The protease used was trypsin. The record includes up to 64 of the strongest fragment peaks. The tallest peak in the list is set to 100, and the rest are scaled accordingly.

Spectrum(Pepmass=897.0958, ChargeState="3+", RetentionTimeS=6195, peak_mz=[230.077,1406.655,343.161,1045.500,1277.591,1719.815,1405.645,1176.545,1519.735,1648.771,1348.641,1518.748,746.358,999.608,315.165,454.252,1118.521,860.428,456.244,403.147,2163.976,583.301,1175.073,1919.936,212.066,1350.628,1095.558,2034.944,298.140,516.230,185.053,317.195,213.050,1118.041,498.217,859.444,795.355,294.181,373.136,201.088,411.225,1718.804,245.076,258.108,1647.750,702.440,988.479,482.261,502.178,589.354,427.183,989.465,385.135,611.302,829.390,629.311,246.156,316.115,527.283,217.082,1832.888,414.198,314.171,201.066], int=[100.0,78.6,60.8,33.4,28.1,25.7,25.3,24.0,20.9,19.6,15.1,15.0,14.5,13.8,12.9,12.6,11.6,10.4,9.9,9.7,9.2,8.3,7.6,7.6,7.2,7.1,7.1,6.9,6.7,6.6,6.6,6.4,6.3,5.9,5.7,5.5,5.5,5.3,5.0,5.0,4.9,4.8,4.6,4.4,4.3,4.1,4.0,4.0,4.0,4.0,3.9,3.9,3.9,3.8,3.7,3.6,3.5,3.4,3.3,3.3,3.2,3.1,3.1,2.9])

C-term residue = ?
Residue: arginine (R).

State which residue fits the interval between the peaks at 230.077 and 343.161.
The separation is 113.084, consistent with leucine or isoleucine (L/I) at residue mass 113.084.

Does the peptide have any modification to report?
No reportable modification.

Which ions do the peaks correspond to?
{"y2 +AR": 246.16, "y3 +A": 317.20, "y4 +H": 454.25, "y5 +E": 583.30, "y6 +Y": 746.36, "y7 +I": 859.44, "y8 +E": 988.48, "y9 +G": 1045.50, "y10 +M": 1176.55, "y11 +T": 1277.59, "y12 +A": 1348.64, "y13 +G": 1405.65, "y14 +L": 1518.75, "y16 +AE": 1718.80, "b2 +DN": 230.08, "b3 +L": 343.16, "b4 +L": 456.24, "b5 +A": 527.28, "b2-H2O": 212.07, "b2-NH3": 213.05, "a3": 315.17, "int. AE": 201.09, "int. ED-CO": 217.08, "int. ED": 245.08, "int. LAE": 314.17, "int. AED": 316.12, "int. AEDS": 403.15}

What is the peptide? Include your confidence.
{"DNLLAEDSIAELGATMGEIYEHAAR": "firm, 99%"}